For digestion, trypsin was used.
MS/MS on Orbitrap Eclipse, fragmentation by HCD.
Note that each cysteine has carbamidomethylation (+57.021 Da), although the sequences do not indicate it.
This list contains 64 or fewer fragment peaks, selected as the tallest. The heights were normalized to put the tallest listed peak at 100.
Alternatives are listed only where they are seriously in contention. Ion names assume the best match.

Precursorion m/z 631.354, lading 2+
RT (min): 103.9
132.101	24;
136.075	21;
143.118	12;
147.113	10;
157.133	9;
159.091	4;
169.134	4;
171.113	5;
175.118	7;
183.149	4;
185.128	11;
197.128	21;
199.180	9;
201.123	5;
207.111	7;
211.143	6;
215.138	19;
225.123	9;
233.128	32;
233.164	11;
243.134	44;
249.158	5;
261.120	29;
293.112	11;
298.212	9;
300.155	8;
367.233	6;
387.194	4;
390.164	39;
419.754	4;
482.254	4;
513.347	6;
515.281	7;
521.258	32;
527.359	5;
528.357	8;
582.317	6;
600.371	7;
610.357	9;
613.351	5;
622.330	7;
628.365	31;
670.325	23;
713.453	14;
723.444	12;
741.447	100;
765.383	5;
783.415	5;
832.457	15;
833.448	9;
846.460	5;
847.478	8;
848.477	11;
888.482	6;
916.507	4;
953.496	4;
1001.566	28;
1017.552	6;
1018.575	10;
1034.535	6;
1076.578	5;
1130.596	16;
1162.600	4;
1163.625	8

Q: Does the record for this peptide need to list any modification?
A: No modification to report.

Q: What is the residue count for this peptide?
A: A total of 11 residues.

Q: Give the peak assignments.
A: y1 = 132.10, Y immonium = 136.08, int IP-CO = 183.15, int LS = 201.12, int IP = 211.14, int PY-CO = 233.13, y2-H2O = 243.13, int PY = 261.12, int YE = 293.11, int GEL = 300.16, int PYE = 390.16, b8^2+ = 419.75, b5 = 515.28, y4 = 521.26, a6 = 600.37, b6-H2O = 610.36, b6 = 628.37, a7 = 713.45, b7-H2O = 723.44, b7 = 741.45, b9 = 1001.57, y9 = 1076.58, b10 = 1130.60

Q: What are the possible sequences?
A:
#1 KGELSIIPYEI (confident, 99%)

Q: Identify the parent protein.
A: Lysine--tRNA ligase (KARS1, P37879), residues 193 to 203.